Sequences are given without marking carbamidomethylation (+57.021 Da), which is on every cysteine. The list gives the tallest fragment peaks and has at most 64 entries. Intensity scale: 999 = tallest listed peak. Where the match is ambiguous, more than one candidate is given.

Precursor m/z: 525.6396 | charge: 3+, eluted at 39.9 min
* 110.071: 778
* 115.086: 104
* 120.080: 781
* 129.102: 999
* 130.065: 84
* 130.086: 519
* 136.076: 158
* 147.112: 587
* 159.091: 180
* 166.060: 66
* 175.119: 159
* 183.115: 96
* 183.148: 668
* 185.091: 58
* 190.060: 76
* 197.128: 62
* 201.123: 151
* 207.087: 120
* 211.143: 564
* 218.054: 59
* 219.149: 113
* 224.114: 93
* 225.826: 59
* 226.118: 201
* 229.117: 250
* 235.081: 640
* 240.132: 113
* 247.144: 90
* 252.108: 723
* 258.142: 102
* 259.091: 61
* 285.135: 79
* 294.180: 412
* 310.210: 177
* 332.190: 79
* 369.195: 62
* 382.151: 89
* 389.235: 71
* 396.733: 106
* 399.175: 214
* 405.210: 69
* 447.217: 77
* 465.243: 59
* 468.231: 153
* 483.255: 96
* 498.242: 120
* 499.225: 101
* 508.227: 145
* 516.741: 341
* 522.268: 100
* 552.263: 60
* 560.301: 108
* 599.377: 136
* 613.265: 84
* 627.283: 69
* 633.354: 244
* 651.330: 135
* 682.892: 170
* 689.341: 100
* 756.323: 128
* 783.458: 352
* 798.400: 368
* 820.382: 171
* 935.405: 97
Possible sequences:
1) PIVPQKEPSPLLEK | probable
Mods: none
Chemical formula: C73H123N17O21
Calculated mass: 1573.9079 Da
Precursor mass error: -7.0 ppm
Explained intensity: 36%
Cleavages seen: 6 of 13
Protein's organism: Homo sapiens
Observed mass: 1573.897 Da
Peak assignments:
* 110.071: 778 "unassigned"
* 115.086: 104 "unassigned"
* 120.080: 781 "unassigned"
* 129.102: 999 "y1-H2O"
* 130.065: 84 "unassigned"
* 130.086: 519 "y1-NH3"
* 136.076: 158 "unassigned"
* 147.112: 587 "y1"
* 159.091: 180 "unassigned"
* 166.060: 66 "unassigned"
* 175.119: 159 "unassigned"
* 183.115: 96 "unassigned"
* 183.148: 668 "a2"
* 185.091: 58 "unassigned"
* 190.060: 76 "unassigned"
* 197.128: 62 "unassigned"
* 201.123: 151 "unassigned"
* 207.087: 120 "unassigned"
* 211.143: 564 "b2"
* 218.054: 59 "unassigned"
* 219.149: 113 "unassigned"
* 224.114: 93 "unassigned"
* 225.826: 59 "unassigned"
* 226.118: 201 "unassigned"
* 229.117: 250 "unassigned"
* 235.081: 640 "unassigned"
* 240.132: 113 "unassigned"
* 247.144: 90 "unassigned"
* 252.108: 723 "unassigned"
* 258.142: 102 "y2-H2O"
* 259.091: 61 "unassigned"
* 285.135: 79 "unassigned"
* 294.180: 412 "unassigned"
* 310.210: 177 "b3"
* 332.190: 79 "unassigned"
* 369.195: 62 "unassigned"
* 382.151: 89 "unassigned"
* 389.235: 71 "y3"
* 396.733: 106 "b7 2+"
* 399.175: 214 "unassigned"
* 405.210: 69 "unassigned"
* 447.217: 77 "unassigned"
* 465.243: 59 "unassigned"
* 468.231: 153 "unassigned"
* 483.255: 96 "int. PQKE"
* 498.242: 120 "unassigned"
* 499.225: 101 "unassigned"
* 508.227: 145 "unassigned"
* 516.741: 341 "unassigned"
* 522.268: 100 "unassigned"
* 552.263: 60 "unassigned"
* 560.301: 108 "unassigned"
* 599.377: 136 "y5"
* 613.265: 84 "unassigned"
* 627.283: 69 "unassigned"
* 633.354: 244 "y11 2+"
* 651.330: 135 "unassigned"
* 682.892: 170 "y12 2+"
* 689.341: 100 "unassigned"
* 756.323: 128 "unassigned"
* 783.458: 352 "y7"
* 798.400: 368 "unassigned"
* 820.382: 171 "unassigned"
* 935.405: 97 "unassigned"

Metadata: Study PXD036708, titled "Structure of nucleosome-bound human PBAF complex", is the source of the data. Taxon: Homo sapiens. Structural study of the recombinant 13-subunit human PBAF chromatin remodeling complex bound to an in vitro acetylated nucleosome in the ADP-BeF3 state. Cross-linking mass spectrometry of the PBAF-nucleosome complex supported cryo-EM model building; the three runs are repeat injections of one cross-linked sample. Sample conditions: strain: Expi293F; material: purified recombinant PBAF complex bound to acetylated nucleosome; treatment: DSS cross-linking with ADP-BeF3. Peptides were generated by digestion with trypsin. The instrument in this experiment was Q Exactive; ions were fragmented by HCD.